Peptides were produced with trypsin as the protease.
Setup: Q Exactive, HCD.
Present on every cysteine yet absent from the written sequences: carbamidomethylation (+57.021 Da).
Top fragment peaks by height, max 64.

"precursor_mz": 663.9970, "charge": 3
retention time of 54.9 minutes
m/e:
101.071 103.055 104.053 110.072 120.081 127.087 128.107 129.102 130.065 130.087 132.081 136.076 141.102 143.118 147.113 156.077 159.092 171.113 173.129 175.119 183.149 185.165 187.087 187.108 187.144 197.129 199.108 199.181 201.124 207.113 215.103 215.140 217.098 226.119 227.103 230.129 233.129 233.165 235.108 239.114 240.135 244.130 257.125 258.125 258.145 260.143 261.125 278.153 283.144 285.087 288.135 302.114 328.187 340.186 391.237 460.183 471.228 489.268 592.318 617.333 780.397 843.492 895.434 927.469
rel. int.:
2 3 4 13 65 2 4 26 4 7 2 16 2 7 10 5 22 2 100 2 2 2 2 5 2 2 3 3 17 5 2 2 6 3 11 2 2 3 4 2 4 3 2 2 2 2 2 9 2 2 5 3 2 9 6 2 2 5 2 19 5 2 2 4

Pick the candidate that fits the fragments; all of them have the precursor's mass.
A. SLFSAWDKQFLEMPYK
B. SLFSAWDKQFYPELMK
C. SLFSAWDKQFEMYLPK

It's B: SLFSAWDKQFYPELMK. Totals of matched b and y ions: 6 for A, 9 for B and 6 for C.

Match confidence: almost certain
Identified fragments:
ion	m/z
y1	147.113
y2	278.153
y3	391.237
y5	617.333
y6	780.397
y7	927.469
y9²⁺	592.318
y14²⁺	895.434
b2	201.124
y1-H2O	129.102
y1-NH3	130.087
y2-H2O	260.143
y2-NH3	261.125
a2	173.129
internal PE-CO	199.108
internal FS-CO	207.113
internal FS-H2O	217.098
internal PE	227.103
internal AW-CO	230.129
internal FS	235.108
internal DK	244.130
internal AW	258.125
internal WD	302.114
internal PEL	340.186
internal SAWD	460.183
internal PELM	471.228
Q immonium	101.071
M immonium	104.053
F immonium	120.081
Y immonium	136.076
W immonium	159.092